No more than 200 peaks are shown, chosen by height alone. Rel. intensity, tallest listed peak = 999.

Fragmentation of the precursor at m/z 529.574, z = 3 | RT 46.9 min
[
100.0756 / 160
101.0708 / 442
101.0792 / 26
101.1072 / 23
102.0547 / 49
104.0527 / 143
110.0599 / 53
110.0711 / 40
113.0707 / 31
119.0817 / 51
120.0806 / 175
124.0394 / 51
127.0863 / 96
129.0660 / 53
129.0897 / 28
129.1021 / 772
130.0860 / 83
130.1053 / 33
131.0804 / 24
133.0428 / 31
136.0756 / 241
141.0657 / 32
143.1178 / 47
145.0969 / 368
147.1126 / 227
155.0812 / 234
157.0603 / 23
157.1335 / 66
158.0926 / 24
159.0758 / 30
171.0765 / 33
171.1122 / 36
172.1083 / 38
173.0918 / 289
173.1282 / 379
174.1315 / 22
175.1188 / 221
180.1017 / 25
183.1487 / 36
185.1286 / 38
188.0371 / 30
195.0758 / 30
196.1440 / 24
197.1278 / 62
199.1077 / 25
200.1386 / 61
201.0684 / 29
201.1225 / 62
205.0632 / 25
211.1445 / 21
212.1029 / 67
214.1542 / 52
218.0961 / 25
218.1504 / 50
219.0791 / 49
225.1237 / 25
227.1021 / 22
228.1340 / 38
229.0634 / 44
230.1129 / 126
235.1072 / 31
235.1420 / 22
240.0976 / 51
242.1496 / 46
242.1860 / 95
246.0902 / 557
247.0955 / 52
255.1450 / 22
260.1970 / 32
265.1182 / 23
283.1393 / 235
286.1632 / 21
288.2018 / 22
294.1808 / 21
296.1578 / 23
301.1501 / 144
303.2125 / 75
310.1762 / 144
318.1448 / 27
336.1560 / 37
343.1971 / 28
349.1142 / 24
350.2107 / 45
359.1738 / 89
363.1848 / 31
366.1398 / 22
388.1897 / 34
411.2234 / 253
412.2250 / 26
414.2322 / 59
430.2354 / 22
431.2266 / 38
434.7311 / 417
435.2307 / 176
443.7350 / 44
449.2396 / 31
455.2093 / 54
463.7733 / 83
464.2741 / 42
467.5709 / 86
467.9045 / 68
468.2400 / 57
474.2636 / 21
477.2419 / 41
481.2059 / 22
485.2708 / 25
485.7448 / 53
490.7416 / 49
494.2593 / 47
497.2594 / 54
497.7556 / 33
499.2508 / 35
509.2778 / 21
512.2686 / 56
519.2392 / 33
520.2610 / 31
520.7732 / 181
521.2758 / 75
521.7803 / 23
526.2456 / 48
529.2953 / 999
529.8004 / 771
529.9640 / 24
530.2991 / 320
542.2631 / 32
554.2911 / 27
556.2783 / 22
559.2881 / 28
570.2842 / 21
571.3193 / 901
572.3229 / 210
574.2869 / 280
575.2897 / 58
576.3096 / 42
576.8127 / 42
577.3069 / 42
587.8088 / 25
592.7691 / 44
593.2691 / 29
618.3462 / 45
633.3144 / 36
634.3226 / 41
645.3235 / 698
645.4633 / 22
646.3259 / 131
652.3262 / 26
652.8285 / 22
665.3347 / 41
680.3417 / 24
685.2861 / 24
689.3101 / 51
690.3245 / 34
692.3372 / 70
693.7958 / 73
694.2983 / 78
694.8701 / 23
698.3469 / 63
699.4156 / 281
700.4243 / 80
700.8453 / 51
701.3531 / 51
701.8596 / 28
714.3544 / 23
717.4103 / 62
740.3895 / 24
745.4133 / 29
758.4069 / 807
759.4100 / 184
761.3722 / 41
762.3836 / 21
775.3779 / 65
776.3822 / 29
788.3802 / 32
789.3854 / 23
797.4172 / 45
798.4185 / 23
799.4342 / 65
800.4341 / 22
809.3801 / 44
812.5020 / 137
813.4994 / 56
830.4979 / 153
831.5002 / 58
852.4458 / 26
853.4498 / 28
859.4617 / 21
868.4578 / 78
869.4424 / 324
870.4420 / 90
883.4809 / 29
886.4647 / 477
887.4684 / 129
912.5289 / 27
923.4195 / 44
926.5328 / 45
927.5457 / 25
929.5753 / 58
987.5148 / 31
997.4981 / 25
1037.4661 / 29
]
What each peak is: imm K = 101.1072, imm E = 102.0547, imm F = 120.0806, y1-NH3 = 158.0926, a2 = 173.1282, a2 iso1 = 174.1315, y1 = 175.1188, b2 = 201.1225, y2 = 303.2125, y8²⁺ = 519.2392, y9²⁺ = 592.7691, y9²⁺ iso1 = 593.2691, y5 = 680.3417, y11-NH3²⁺ = 685.2861, y11²⁺ = 693.7958, y11²⁺ iso1 = 694.2983, y6 = 809.3801, y7 = 923.4195, y8 = 1037.4661
Candidate peptides: {"TVSDFNNEDFDKR": 0.90}
Mods: none
Calculated monoisotopic mass: 1585.7009 Da
Protein: site-specific DNA-methyltransferase (adenine-specific) (GKD59_09700, A0A6I2MVL8)
Position in protein: 305-317
Neutral mass: 1585.700 Da
Residues whose order the peaks leave open: T1-V2, S3-D4, D9-D11
Likely also present: ATQLAYTYK, charge 2, m/z 529.78; its peaks: y1 = 147.1126, b2 = 173.0918, b3 = 301.1501, y2 = 310.1762, y3 = 411.2234, b4 = 414.2322, b5 = 485.2708, y4 = 574.2869, y5 = 645.3235, y6 = 758.4069, y7 = 886.4647, y8 = 987.5148

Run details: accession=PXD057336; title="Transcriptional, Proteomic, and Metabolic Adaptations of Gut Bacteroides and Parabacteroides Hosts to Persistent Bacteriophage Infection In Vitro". Digestion: trypsin. MS/MS on Orbitrap Exploris 480, fragmentation by HCD.